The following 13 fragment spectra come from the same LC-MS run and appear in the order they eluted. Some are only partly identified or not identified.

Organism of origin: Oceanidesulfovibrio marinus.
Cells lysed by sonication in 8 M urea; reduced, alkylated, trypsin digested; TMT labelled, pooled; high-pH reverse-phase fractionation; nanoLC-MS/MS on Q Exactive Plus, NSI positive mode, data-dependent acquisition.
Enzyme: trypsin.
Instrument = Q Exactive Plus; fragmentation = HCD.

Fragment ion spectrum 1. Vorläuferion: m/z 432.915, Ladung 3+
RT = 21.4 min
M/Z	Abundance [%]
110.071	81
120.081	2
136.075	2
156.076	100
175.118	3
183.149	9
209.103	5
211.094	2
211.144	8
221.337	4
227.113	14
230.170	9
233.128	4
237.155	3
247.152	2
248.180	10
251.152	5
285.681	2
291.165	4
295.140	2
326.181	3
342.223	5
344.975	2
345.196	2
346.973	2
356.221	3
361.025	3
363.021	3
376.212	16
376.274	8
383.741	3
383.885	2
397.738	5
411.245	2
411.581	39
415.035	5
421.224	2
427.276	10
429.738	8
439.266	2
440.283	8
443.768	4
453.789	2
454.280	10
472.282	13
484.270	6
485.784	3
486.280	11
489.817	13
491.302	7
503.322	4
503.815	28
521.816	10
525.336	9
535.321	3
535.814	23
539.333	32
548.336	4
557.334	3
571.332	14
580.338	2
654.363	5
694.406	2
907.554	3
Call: [+229.1629]-DRPLM[+15.9949]IVAH [99%]
PTMs: a TMT 6/10/11-plex tag on the N-terminus and oxidation on M5
Chemical formula: C54[13C]4H98N15[15N]O15S
Bonds covered: 7 of 8
Residues whose order the peaks leave open: P3-L4
Fragment ions: 156.076 [y1]; 227.113 [y2]; 326.181 [y3]; 439.266 [y4]; 345.196 [b1]; 251.152 [b2^2+]; 356.221 [b4^2+]; 429.738 [b5^2+]; 486.280 [b6^2+]; 535.814 [b7^2+]; 571.332 [b8^2+]; 209.103 [y2-H2O]; 484.270 [b2-NH3]; 580.338 [b3-H2O]; 291.165 [b3-NH3^2+]; 694.406 [b4-NH3]; 421.224 [b5-NH3^2+]; 907.554 [b6-CH4SO]; 411.581 [prec-CH4SO^3+]; 183.149 [internal PL-CO]; 211.144 [internal PL]; 110.071 [immonium H]; 230.170 [tag ion]

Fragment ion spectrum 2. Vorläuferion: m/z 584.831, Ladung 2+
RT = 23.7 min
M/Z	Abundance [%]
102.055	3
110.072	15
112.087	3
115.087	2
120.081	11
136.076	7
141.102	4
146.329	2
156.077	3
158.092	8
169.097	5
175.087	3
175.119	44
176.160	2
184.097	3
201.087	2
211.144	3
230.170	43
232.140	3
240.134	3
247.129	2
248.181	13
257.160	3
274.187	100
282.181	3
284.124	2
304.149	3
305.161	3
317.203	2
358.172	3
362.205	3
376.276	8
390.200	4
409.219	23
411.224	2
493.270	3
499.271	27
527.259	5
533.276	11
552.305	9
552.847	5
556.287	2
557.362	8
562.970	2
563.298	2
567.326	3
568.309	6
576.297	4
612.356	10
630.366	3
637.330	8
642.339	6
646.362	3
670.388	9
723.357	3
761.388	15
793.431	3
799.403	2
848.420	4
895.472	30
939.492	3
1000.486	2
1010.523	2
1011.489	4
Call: [+229.1629]-PGDIPADVR [95%]
PTMs: a TMT 6/10/11-plex tag on the N-terminus
Chemical formula: C48[13C]4H86N13[15N]O16
Bonds covered: 4 of 8
Residues whose order the peaks leave open: P1-D3, P5-D7
Fragment ions: 175.119 [y1]; 274.187 [y2]; 670.388 [y6]; 499.271 [b3]; 612.356 [b4]; 895.472 [b7]; 158.092 [y1-NH3]; 257.160 [y2-NH3]; 141.102 [internal PA-CO]; 169.097 [internal PA]; 211.144 [internal IP]; 282.181 [internal IPA]; 284.124 [internal PAD]; 112.087 [immonium R-NH3]; 230.170 [tag ion]

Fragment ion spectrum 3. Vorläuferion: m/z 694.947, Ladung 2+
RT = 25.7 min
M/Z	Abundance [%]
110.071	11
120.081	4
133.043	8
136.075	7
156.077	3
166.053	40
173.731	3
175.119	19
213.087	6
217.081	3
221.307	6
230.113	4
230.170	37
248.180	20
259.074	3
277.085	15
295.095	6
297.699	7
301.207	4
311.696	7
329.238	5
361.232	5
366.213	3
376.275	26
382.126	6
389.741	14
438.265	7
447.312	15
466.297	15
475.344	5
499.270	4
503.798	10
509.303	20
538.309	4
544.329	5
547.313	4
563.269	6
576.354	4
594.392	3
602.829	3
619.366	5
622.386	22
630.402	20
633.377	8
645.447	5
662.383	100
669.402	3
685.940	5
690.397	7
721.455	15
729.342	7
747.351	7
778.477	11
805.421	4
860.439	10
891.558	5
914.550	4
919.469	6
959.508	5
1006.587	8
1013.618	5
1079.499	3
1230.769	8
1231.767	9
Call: K[+229.1629]GESLGLVK[+229.1629] [50%] or [+229.1629]-KGESLGLVK[+229.1629] [5%] or none of these [45%]
Fragment ions, taking the likeliest candidate: 376.275 [y1]; 475.344 [y2]; 645.447 [y4]; 544.329 [b3]; 914.550 [b7]; 1013.618 [b8]; 685.940 [prec-H2O^2+]; 230.170 [tag ion]

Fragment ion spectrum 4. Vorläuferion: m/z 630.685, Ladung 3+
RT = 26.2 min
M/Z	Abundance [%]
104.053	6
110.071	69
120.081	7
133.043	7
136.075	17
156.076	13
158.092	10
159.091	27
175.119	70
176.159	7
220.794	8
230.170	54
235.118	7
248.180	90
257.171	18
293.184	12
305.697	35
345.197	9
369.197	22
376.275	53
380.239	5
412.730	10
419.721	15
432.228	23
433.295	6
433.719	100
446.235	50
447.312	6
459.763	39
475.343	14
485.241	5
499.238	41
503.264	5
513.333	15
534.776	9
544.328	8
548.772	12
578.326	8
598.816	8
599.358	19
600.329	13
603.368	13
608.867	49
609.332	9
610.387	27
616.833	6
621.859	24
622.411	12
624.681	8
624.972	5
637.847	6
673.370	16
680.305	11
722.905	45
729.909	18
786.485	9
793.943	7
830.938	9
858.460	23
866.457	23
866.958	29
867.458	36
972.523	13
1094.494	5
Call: [+229.1629]-SDALGIADK[+229.1629]DAAER [99%]
PTMs: a TMT 6/10/11-plex tag on the N-terminus and a TMT 6/10/11-plex tag on K9
Chemical formula: C74[13C]8H138N20[15N]2O28
Bonds covered: 8 of 13
Residues whose order the peaks leave open: S1-D2, I6-D8, K9-D10
Fragment ions: 175.119 [y1]; 446.235 [y4]; 459.763 [y6^2+]; 609.332 [y9^2+]; 637.847 [y10^2+]; 729.909 [y12^2+]; 432.228 [b2]; 503.264 [b3]; 673.370 [b5]; 972.523 [b8]; 722.905 [b10^2+]; 793.943 [b12^2+]; 858.460 [b13^2+]; 158.092 [y1-NH3]; 600.329 [y9-H2O^2+]; 624.681 [prec-H2O^3+]; 544.328 [internal ADK[+229.1629]]; 230.170 [tag ion]

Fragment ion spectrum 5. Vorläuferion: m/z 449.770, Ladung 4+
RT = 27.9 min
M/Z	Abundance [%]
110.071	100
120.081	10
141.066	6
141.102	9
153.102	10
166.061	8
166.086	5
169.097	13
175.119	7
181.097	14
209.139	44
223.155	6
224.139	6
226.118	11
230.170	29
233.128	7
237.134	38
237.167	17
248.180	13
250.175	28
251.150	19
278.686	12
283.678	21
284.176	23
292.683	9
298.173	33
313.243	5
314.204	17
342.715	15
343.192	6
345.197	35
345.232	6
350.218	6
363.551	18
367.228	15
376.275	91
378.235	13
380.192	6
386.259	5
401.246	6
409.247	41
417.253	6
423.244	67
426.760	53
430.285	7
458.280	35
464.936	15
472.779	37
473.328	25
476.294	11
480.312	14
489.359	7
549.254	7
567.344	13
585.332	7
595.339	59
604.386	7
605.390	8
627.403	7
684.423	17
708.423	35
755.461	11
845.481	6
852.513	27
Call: [+229.1629]-DIHIHVPAGAT[-18.0106]PK[+229.1629] [90%]
PTMs: a TMT 6/10/11-plex tag on the N-terminus, dehydration on T11 and a TMT 6/10/11-plex tag on K13
Chemical formula: C77[13C]8H136N20[15N]2O20
Bonds covered: 12 of 12
Residues whose order the peaks leave open: none
Fragment ions: 376.275 [y1]; 473.328 [y2]; 237.167 [y2^2+]; 278.686 [y3^2+]; 627.403 [y4]; 314.204 [y4^2+]; 684.423 [y5]; 342.715 [y5^2+]; 755.461 [y6]; 378.235 [y6^2+]; 852.513 [y7]; 426.760 [y7^2+]; 476.294 [y8^2+]; 363.551 [y9^3+]; 401.246 [y10^3+]; 345.197 [b1]; 458.280 [b2]; 595.339 [b3]; 298.173 [b3^2+]; 708.423 [b4]; 845.481 [b5]; 423.244 [b5^2+]; 472.779 [b6^2+]; 585.332 [b9^2+]; 430.285 [a2]; 567.344 [a3]; 141.102 [internal PA-CO]; 153.102 [internal T[-18.0106]P-CO]; 169.097 [internal PA]; 181.097 [internal T[-18.0106]P]; 209.139 [internal HV-CO]; 223.155 [internal IH-CO]; 226.118 [internal PAG]; 237.134 [internal HV]; 251.150 [internal IH]; 350.218 [internal IHV]; 380.192 [internal PAGAT[-18.0106]]; 110.071 [immonium H]; 230.170 [tag ion]

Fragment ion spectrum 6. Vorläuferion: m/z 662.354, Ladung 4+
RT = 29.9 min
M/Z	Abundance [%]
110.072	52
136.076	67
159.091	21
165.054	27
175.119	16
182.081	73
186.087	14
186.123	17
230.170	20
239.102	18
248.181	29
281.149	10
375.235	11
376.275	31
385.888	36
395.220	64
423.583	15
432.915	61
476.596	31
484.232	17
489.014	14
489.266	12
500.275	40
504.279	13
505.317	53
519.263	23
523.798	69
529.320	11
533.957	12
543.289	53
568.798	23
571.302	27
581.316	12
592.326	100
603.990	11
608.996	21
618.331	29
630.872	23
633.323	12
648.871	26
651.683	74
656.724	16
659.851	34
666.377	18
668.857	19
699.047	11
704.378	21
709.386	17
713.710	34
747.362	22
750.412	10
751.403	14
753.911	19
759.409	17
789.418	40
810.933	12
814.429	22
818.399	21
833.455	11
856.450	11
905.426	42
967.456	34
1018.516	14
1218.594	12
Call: [+229.1629]-K[+229.1629]ETNDHLMAELSANEELSR selected as M+1 [90%]
PTMs: a TMT 6/10/11-plex tag on the N-terminus and a TMT 6/10/11-plex tag on K1
Chemical formula: C105[13C]8H187N29[15N]2O39S
Bonds covered: 13 of 18
Residues whose order the peaks leave open: K1-D5, L17-S18
Fragment ions: 175.119 [y1]; 375.235 [y3]; 504.279 [y4]; 633.323 [y5]; 747.362 [y6]; 818.399 [y7]; 905.426 [y8]; 1018.516 [y9]; 1218.594 [y11]; 523.798 [b5^2+]; 592.326 [b6^2+]; 395.220 [b6^3+]; 648.871 [b7^2+]; 432.915 [b7^3+]; 476.596 [b8^3+]; 500.275 [b9^3+]; 814.429 [b10^2+]; 543.289 [b10^3+]; 110.072 [immonium H]; 230.170 [tag ion]

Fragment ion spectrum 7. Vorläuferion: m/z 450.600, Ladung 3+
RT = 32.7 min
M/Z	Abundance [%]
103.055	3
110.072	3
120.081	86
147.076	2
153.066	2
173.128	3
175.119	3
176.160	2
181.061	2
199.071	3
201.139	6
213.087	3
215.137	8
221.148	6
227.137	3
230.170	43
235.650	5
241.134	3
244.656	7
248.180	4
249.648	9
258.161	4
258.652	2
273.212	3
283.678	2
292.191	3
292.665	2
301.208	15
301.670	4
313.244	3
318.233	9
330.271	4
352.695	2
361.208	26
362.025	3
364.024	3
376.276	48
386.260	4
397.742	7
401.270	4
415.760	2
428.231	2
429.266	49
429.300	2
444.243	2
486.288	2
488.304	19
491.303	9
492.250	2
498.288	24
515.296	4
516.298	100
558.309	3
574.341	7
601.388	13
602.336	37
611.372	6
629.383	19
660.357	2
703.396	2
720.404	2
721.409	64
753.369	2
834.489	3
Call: [+229.1629]-AQSLFT[-18.0106]DK[+229.1629] [90%]
PTMs: a TMT 6/10/11-plex tag on the N-terminus, dehydration on T6 and a TMT 6/10/11-plex tag on K8
Chemical formula: C56[13C]8H102N12[15N]2O17
Bonds covered: 7 of 7
Residues whose order the peaks leave open: none
Fragment ions: 376.276 [y1]; 491.303 [y2]; 574.341 [y3]; 721.409 [y4]; 361.208 [y4^2+]; 834.489 [y5]; 301.208 [b1]; 429.266 [b2]; 516.298 [b3]; 629.383 [b4]; 703.396 [y4-H2O]; 352.695 [y4-NH3^2+]; 498.288 [b3-H2O]; 611.372 [b4-H2O]; 273.212 [a1]; 401.270 [a2]; 488.304 [a3]; 601.388 [a4]; 181.061 [internal T[-18.0106]D-H2O]; 199.071 [internal T[-18.0106]D]; 120.081 [immonium F]; 230.170 [tag ion]

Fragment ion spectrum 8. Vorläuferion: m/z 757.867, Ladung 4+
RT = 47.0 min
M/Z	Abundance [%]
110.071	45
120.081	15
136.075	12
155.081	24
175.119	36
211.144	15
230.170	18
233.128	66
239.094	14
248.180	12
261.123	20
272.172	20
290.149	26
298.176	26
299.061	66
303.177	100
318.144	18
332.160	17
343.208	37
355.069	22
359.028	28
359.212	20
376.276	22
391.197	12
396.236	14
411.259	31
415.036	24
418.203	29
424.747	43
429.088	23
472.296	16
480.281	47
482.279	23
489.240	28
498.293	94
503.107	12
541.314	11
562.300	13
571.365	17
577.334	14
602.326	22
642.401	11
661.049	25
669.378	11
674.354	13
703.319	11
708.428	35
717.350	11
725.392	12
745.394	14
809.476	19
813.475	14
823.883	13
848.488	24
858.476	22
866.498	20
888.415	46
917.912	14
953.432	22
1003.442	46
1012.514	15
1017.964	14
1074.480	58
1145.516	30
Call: [+229.1629]-TVEDALHQAGFASFEEQTEALEAQR plus a sodium ion in place of a proton (+21.982 Da), site not determined [40%] or none of these [60%]
Fragment ions: 175.119 [y1]; 303.177 [y2]; 917.912 [y16^2+]; 953.432 [y17^2+]; 674.354 [b4]; 745.394 [b5]; 858.476 [b6]; 562.300 [b8^2+]; 541.314 [b3-H2O]; 110.071 [immonium H]; 120.081 [immonium F]; 230.170 [tag ion]

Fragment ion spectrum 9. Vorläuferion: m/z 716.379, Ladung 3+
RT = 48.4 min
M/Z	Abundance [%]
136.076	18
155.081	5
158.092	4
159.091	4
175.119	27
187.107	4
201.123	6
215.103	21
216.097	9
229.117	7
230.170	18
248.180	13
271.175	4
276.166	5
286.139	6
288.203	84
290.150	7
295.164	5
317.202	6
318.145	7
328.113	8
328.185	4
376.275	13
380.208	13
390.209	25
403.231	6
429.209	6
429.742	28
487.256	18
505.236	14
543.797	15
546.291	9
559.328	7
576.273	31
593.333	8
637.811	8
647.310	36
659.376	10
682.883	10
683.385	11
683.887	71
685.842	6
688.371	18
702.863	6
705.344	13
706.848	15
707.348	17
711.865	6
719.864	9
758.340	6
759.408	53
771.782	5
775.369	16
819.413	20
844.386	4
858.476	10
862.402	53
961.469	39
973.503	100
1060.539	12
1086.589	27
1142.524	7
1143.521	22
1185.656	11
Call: [+229.1629]-ITDEAVDLVVSQAADNTR selected as M+1 [99%]
PTMs: a TMT 6/10/11-plex tag on the N-terminus
Chemical formula: C87[13C]4H153N24[15N]O34
Bonds covered: 15 of 17
Residues whose order the peaks leave open: I1-D3
Fragment ions: 175.119 [y1]; 276.166 [y2]; 390.209 [y3]; 505.236 [y4]; 576.273 [y5]; 647.310 [y6]; 775.369 [y7]; 862.402 [y8]; 961.469 [y9]; 1060.539 [y10]; 559.328 [b3]; 688.371 [b4]; 759.408 [b5]; 858.476 [b6]; 973.503 [b7]; 1086.589 [b8]; 1185.656 [b9]; 158.092 [y1-NH3]; 758.340 [y7-NH3]; 844.386 [y8-H2O]; 685.842 [y13-NH3^2+]; 187.107 [internal VS]; 201.123 [internal DL-CO]; 215.103 [internal VD]; 216.097 [internal SQ]; 229.117 [internal DL]; 286.139 [internal AVD]; 328.185 [internal VDL]; 230.170 [tag ion]

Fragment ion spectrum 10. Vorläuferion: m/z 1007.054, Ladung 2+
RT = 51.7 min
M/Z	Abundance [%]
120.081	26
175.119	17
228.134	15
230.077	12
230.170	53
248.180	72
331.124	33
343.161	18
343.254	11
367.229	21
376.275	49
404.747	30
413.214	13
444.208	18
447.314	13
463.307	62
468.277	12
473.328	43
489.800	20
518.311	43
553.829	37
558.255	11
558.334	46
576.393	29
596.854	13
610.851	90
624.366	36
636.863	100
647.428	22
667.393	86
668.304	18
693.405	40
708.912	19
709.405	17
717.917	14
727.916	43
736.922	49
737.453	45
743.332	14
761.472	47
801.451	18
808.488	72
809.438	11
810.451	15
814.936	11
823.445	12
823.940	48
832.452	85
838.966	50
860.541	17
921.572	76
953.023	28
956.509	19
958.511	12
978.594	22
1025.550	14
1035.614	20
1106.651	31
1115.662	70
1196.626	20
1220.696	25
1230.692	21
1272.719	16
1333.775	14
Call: [+229.1629]-HTGVLALGGANLTNDIAF [99%]
PTMs: a TMT 6/10/11-plex tag on the N-terminus
Chemical formula: C87[13C]4H146N23[15N]O27
Bonds covered: 13 of 17
Residues whose order the peaks leave open: G3-V4, N14-D15, I16-F18
Fragment ions: 367.229 [b1]; 468.277 [b2]; 624.366 [b4]; 737.453 [b5]; 808.488 [b6]; 921.572 [b7]; 978.594 [b8]; 1035.614 [b9]; 518.311 [b9^2+]; 1106.651 [b10]; 553.829 [b10^2+]; 1220.696 [b11]; 610.851 [b11^2+]; 1333.775 [b12]; 667.393 [b12^2+]; 717.917 [b13^2+]; 832.452 [b15^2+]; 708.912 [b13-H2O^2+]; 709.405 [b13-NH3^2+]; 823.445 [b15-H2O^2+]; 823.940 [b15-NH3^2+]; 228.134 [internal NL]; 230.077 [internal ND]; 331.124 [internal TND]; 343.161 [internal NDI]; 444.208 [internal LTND]; 120.081 [immonium F]; 230.170 [tag ion]

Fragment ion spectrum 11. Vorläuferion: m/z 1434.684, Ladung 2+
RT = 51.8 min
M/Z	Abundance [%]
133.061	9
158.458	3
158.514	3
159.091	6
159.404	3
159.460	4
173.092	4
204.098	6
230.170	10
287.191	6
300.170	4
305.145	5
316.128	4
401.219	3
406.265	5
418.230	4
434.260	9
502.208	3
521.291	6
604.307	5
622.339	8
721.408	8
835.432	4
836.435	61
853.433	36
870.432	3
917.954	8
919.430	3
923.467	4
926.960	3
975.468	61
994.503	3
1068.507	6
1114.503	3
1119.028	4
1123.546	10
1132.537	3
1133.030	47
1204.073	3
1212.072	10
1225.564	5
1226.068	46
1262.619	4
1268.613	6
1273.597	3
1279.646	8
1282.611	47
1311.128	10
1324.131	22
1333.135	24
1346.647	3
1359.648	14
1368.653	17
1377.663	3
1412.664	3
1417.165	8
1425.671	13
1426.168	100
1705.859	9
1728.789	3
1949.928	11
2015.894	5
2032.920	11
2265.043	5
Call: [+229.1629]-GFSTVDSAERPITDEDWEWLTAN [50%] or [+229.1629]-GFSTVDSAERPLTDEDWEWLTAN [50%]
Fragment ions, taking the likeliest candidate: 133.061 [y1]; 204.098 [y2]; 305.145 [y3]; 418.230 [y4]; 604.307 [y5]; 919.430 [y7]; 2032.920 [y17]; 287.191 [b1]; 434.260 [b2]; 521.291 [b3]; 622.339 [b4]; 721.408 [b5]; 836.435 [b6]; 923.467 [b7]; 994.503 [b8]; 1123.546 [b9]; 1279.646 [b10]; 1705.859 [b14]; 853.433 [b14^2+]; 917.954 [b15^2+]; 1949.928 [b16]; 975.468 [b16^2+]; 1068.507 [b17^2+]; 2265.043 [b18]; 1133.030 [b18^2+]; 1226.068 [b19^2+]; 1282.611 [b20^2+]; 1333.135 [b21^2+]; 1368.653 [b22^2+]; 1728.789 [y14-NH3]; 2015.894 [y17-NH3]; 1262.619 [b10-NH3]; 1273.597 [b20-H2O^2+]; 1324.131 [b21-H2O^2+]; 406.265 [a2]; 1425.671 [prec-H2O^2+]; 1426.168 [prec-NH3^2+]; 173.092 [internal TA]; 300.170 [internal WL]; 316.128 [internal WE]; 401.219 [internal WLT]; 502.208 [internal WEW]; 159.091 [immonium W]; 230.170 [tag ion]

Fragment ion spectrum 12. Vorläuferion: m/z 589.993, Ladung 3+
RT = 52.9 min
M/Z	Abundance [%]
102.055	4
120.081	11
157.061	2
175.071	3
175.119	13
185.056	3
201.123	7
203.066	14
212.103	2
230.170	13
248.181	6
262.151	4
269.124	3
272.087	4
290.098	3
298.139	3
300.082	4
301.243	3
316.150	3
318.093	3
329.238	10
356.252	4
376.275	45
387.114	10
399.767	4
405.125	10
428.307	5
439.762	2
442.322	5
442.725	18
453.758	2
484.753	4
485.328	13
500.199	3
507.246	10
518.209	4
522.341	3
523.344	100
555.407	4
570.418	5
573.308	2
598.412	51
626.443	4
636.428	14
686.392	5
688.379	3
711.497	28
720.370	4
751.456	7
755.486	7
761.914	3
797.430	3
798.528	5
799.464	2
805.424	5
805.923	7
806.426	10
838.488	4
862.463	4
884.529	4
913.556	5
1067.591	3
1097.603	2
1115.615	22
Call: [+229.1629]-VLIAEEPC[+57.0215]VLFAR with a sodium ion in place of a proton (+21.982 Da); the site is not settled [40%] or none of these [60%]
Fragment ions: 175.119 [y1]; 862.463 [y7]; 507.246 [y8^2+]; 720.370 [y12^2+]; 329.238 [b1]; 442.322 [b2]; 555.407 [b3]; 626.443 [b4]; 755.486 [b5]; 301.243 [a1]; 102.055 [immonium E]; 120.081 [immonium F]; 230.170 [tag ion]

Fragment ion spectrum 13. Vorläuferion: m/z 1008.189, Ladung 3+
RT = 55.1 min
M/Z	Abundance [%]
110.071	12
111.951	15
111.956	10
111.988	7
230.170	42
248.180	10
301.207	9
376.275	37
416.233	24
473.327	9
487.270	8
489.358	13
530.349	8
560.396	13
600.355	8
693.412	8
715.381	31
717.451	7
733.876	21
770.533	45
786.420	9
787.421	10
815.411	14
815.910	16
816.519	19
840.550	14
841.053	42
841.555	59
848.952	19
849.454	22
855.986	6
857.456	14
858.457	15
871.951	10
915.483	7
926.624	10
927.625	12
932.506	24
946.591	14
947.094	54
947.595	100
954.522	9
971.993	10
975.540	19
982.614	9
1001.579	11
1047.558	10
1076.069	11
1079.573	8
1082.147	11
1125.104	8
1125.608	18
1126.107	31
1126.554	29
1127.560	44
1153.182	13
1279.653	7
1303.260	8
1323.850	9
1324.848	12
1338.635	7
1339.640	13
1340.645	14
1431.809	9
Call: [+229.1629]-GLFVAVPGDDEHYIAEFPDLC[+57.0215]AK[+229.1629] selected as M+1 [85%] or none of these [15%]
PTMs: a TMT 6/10/11-plex tag on the N-terminus, carbamidomethylation on C21 and a TMT 6/10/11-plex tag on K23
Chemical formula: C133[13C]8H211N29[15N]2O40S
Bonds covered: 8 of 22
Residues whose order the peaks leave open: G1-A5, P7-H12, A15-E16, P18-A22
Fragment ions: 376.275 [y1]; 932.506 [y6]; 1079.573 [y7]; 1279.653 [y9]; 717.451 [b5]; 816.519 [b6]; 733.876 [b12^2+]; 815.411 [b13^2+]; 871.951 [b14^2+]; 971.993 [b16^2+]; 915.483 [y6-NH3]; 110.071 [immonium H]; 230.170 [tag ion]; 815.910 [b13^2+ isotope]